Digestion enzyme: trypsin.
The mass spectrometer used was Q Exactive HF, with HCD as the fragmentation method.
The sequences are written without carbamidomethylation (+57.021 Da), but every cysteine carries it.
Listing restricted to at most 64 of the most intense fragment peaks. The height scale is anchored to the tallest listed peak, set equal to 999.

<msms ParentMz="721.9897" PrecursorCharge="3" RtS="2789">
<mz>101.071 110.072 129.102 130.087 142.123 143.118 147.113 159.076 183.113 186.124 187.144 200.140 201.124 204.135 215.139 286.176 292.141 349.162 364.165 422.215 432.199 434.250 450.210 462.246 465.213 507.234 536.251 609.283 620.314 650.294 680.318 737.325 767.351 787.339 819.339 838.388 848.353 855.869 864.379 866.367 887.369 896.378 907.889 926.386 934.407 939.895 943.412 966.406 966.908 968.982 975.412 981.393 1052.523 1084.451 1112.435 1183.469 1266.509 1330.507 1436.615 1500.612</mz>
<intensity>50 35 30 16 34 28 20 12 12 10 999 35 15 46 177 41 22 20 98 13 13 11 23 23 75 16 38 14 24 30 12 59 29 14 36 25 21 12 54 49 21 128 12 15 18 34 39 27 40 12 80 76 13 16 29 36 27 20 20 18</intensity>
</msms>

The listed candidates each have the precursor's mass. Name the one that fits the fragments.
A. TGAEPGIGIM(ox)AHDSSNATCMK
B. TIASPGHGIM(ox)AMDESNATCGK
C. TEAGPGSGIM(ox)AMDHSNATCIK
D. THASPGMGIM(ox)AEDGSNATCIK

Candidate B: TIASPGHGIM(ox)AMDESNATCGK.

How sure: very high
Annotated peaks:
imm(H): 110.07
y1-H2O: 129.10
y1-NH3: 130.09
y1: 147.11
int AS: 159.08
y2-H2O: 186.12
a2: 187.14
y2: 204.14
b2: 215.14
b3: 286.18
int PGH: 292.14
int PGHG: 349.16
y3: 364.17
int PGHGI: 462.25
y4: 465.21
y5: 536.25
int PGHGIM(ox): 609.28
y6: 650.29
y7: 737.33
y15-CH4SO++: 787.34
y15++: 819.34
y8-H2O: 848.35
y17-CH4SO++: 864.38
y8: 866.37
y17-H2O++: 887.37
y17++: 896.38
y18-CH4SO++: 907.89
y18++: 939.90
y19-CH4SO++: 943.41
y19-H2O++: 966.41
y19-H2O++ isotope: 966.91
y19++: 975.41
y9: 981.39
b11: 1052.52
y10: 1112.44
y11: 1183.47
y12-CH4SO: 1266.51
y12: 1330.51
y14-CH4SO: 1436.62
y14: 1500.61